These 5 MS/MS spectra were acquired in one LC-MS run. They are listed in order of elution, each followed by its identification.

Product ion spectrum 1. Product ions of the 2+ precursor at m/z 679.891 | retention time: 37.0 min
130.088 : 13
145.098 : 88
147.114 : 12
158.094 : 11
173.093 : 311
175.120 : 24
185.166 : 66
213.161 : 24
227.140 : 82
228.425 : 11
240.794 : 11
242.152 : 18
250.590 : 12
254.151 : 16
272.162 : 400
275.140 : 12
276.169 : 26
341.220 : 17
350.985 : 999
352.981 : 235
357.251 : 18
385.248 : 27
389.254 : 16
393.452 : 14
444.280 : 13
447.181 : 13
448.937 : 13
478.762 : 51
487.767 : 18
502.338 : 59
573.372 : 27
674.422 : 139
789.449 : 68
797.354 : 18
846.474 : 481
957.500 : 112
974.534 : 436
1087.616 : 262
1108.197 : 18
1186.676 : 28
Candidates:
1) TAVIQGDTALITR | confident
PTMs: none
Elemental formula: C58H103N17O20
Monoisotopic mass: 1357.7565 Da
Protein: Putative hydrolase DDAH2 (DDAH2, O95865)
Stretches of unproven order: T1-A2
Annotation: 175.120 [y1]; 276.169 [y2]; 389.254 [y3]; 502.338 [y4]; 573.372 [y5]; 674.422 [y6]; 789.449 [y7]; 846.474 [y8]; 974.534 [y9]; 487.767 [y9++]; 1087.616 [y10]; 1186.676 [y11]; 173.093 [b2]; 272.162 [b3]; 385.248 [b4]; 158.094 [y1-NH3]; 957.500 [y9-NH3]; 478.762 [y9-H2O++]; 254.151 [b3-H2O]; 145.098 [a2]; 357.251 [a4]; 185.166 [internal-VI-CO]; 213.161 [internal-VI]; 242.152 [internal-IQ]; 341.220 [internal-VIQ]

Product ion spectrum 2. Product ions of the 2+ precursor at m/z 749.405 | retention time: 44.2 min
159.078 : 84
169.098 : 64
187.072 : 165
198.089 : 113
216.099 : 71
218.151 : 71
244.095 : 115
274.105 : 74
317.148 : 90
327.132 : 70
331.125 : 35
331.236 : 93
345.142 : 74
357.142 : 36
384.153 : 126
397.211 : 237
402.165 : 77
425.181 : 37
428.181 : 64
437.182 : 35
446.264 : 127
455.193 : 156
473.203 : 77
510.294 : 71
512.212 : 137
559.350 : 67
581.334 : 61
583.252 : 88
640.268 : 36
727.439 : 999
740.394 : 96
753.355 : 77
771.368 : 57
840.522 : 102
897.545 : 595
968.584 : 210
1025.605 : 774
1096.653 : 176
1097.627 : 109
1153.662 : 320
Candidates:
1) ASGEGAGAGLPALDLAK | confident
PTMs: none
Elemental formula: C64H108N18O23
Monoisotopic mass: 1496.7835 Da
Protein: Putative hydrolase DDAH2 (DDAH2, O95865)
Stretches of unproven order: A1-S2, P11-A12, A16-K17
Annotation: 218.151 [y2]; 331.236 [y3]; 446.264 [y4]; 559.350 [y5]; 727.439 [y7]; 840.522 [y8]; 897.545 [y9]; 968.584 [y10]; 1025.605 [y11]; 1096.653 [y12]; 1153.662 [y13]; 159.078 [b2]; 216.099 [b3]; 345.142 [b4]; 402.165 [b5]; 473.203 [b6]; 771.368 [b10]; 198.089 [b3-H2O]; 327.132 [b4-H2O]; 384.153 [b5-H2O]; 455.193 [b6-H2O]; 512.212 [b7-H2O]; 583.252 [b8-H2O]; 640.268 [b9-H2O]; 753.355 [b10-H2O]; 317.148 [a4]; 740.394 [p-H2O++]; 169.098 [internal-PA]; 187.072 [internal-GE]; 244.095 [internal-GEG]; 274.105 [internal-SGE]; 331.125 [internal-SGEG]; 397.211 [internal-PALD]; 510.294 [internal-PALDL]; 581.334 [internal-PALDLA]

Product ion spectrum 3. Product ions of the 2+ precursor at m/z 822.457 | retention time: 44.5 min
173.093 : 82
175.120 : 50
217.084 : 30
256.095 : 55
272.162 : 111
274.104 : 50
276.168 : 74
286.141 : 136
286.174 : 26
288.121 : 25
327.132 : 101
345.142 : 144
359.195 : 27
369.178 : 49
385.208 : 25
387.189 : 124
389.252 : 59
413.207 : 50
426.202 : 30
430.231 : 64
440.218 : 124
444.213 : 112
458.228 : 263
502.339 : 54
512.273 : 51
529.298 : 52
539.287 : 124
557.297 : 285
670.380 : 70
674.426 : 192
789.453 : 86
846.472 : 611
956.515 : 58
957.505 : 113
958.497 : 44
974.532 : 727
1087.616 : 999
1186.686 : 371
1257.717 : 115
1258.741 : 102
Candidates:
1) LGDTAVIQGDTALITR | confident
PTMs: none
Elemental formula: C70H122N20O25
Monoisotopic mass: 1642.8890 Da
Protein: Putative hydrolase DDAH2 (DDAH2, O95865)
Stretches of unproven order: L1-D3, T11-A12
Annotation: 175.120 [y1]; 276.168 [y2]; 389.252 [y3]; 502.339 [y4]; 674.426 [y6]; 789.453 [y7]; 846.472 [y8]; 974.532 [y9]; 1087.616 [y10]; 1186.686 [y11]; 1257.717 [y12]; 286.141 [b3]; 387.189 [b4]; 458.228 [b5]; 557.297 [b6]; 670.380 [b7]; 956.515 [y9-H2O]; 957.505 [y9-NH3]; 369.178 [b4-H2O]; 440.218 [b5-H2O]; 539.287 [b6-H2O]; 359.195 [a4]; 430.231 [a5]; 529.298 [a6]; 173.093 [internal-TA]; 217.084 [internal-DT]; 256.095 [internal-GDT-H2O]; 272.162 [internal-TAV]; 274.104 [internal-GDT]; 288.121 [internal-DTA]; 345.142 [internal-GDTA]

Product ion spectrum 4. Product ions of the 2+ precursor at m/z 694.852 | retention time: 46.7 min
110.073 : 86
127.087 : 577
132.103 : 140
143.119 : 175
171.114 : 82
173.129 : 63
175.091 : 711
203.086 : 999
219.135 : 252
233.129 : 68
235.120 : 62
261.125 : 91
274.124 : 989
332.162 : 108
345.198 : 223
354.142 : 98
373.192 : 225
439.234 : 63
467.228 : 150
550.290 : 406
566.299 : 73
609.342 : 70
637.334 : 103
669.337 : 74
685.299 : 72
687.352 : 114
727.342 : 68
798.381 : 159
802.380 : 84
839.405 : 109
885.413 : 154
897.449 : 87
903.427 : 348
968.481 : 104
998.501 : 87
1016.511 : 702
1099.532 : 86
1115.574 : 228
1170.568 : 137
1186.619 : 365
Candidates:
1) AMAVLTDHPYASL | confident
PTMs: none
Elemental formula: C62H97N15O19S
Monoisotopic mass: 1387.6806 Da
Protein: Putative hydrolase DDAH2 (DDAH2, O95865)
Stretches of unproven order: A1-M2, P9-Y10
Annotation: 132.103 [y1]; 219.135 [y2]; 550.290 [y5]; 687.352 [y6]; 802.380 [y7]; 903.427 [y8]; 1016.511 [y9]; 1115.574 [y10]; 1186.619 [y11]; 203.086 [b2]; 274.124 [b3]; 373.192 [b4]; 839.405 [b8]; 1099.532 [b10]; 1170.568 [b11]; 669.337 [y6-H2O]; 885.413 [y8-H2O]; 998.501 [y9-H2O]; 175.091 [a2]; 345.198 [a4]; 143.119 [internal-AV-CO]; 171.114 [internal-AV]; 233.129 [internal-PY-CO]; 235.120 [internal-HP]; 261.125 [internal-PY]; 332.162 [internal-PYA]; 354.142 [internal-TDH]; 467.228 [internal-LTDH]; 110.073 [immonium H]

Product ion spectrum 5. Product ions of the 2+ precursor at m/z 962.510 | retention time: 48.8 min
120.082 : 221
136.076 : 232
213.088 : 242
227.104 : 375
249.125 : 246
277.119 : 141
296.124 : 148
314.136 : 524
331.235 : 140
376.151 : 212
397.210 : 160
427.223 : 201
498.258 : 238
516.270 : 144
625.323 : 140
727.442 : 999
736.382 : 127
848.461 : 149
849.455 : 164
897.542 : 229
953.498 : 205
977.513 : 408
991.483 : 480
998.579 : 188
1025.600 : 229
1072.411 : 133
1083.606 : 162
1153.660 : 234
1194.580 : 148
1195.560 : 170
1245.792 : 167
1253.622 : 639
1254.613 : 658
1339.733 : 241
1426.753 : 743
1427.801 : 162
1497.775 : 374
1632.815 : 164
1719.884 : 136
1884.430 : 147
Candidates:
1) PESLASGEGAGAGLPALDLAK | confident
PTMs: none
Elemental formula: C83H138N22O30
Monoisotopic mass: 1922.9949 Da
Protein: Putative hydrolase DDAH2 (DDAH2, O95865)
Stretches of unproven order: P1-E2, G7-E8, G9-A10, G11-A12, G13-L14, P15-D18, L19-K21
Annotation: 331.235 [y3]; 727.442 [y7]; 897.542 [y9]; 1025.600 [y11]; 1153.660 [y13]; 1339.733 [y15]; 1426.753 [y16]; 1497.775 [y17]; 849.455 [y19++]; 227.104 [b2]; 314.136 [b3]; 427.223 [b4]; 498.258 [b5]; 296.124 [b3-H2O]; 953.498 [p-H2O++]; 397.210 [internal-PALD]

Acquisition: organism=Homo sapiens. Which fragmentation method? HCD.